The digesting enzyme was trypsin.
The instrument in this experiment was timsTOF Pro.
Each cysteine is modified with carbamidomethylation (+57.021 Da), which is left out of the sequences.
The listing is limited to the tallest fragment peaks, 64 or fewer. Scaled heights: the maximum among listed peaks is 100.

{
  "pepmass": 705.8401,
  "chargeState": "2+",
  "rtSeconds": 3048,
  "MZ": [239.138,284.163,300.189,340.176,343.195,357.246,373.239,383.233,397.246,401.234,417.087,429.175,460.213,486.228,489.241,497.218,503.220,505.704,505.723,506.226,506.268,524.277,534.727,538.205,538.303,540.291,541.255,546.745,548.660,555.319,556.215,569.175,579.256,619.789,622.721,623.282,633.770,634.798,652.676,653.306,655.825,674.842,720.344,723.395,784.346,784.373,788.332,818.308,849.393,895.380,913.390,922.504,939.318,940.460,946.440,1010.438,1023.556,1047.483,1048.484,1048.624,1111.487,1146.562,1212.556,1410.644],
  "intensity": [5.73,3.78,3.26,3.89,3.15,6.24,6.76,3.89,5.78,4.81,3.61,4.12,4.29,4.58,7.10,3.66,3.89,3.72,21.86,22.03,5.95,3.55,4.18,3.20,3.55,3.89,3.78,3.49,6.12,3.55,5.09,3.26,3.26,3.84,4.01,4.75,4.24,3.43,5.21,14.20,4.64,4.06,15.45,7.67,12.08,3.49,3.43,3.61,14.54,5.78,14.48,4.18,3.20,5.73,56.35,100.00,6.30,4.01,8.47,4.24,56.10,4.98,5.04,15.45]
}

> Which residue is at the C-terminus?
The residue is arginine (R).

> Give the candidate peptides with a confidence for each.
* VTVTPEMM(ox)PSFR [99%]

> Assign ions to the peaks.
1010.44 y8 | 946.44 y8-64 | 1111.49 y9 | 506.23 y8(2+)+i | 505.72 y8(2+) | 720.34 y6-64 | 849.39 y7-64 | 913.39 y7 | 653.31 y5 | 784.35 y6 | 489.24 y4-17 | 506.27 y4 | 895.38 y7-18 | 1146.56 y10-64 | 401.23 b4 | 1047.48 y9-64 | 300.19 b3

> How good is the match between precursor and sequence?
Theoretical m/z = 705.8414, thus error = -1.9 ppm.

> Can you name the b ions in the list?
b3 and b4.